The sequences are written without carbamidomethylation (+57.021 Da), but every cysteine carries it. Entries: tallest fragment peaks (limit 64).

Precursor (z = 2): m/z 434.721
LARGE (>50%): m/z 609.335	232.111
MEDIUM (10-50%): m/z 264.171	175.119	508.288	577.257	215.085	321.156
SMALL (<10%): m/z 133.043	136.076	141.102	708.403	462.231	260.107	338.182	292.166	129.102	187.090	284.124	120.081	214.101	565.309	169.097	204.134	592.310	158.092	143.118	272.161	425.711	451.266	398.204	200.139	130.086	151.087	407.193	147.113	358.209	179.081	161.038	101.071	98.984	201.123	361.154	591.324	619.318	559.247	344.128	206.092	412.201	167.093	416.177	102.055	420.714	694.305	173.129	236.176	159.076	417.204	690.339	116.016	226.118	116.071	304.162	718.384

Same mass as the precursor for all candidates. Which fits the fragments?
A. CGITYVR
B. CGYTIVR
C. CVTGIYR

C - CVTGIYR. Tally of matched b and y ions: 3 for A, 3 for B and 8 for C.

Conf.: 99%
Annotated peaks: y1 at 175.119; y2 at 338.182; y3 at 451.266; y4 at 508.288; y5 at 609.335; y6 at 708.403; b2 at 260.107; b3 at 361.154; y1-NH3 at 158.092; y2-NH3 at 321.156; y5-H2O at 591.324; y5-NH3 at 592.310; a1 at 133.043; a2 at 232.111; parent-H2O^2+ at 425.711; internal-TG at 159.076; internal-VT-CO at 173.129; internal-VT at 201.123; internal-TGI at 272.161; imm(Y) at 136.076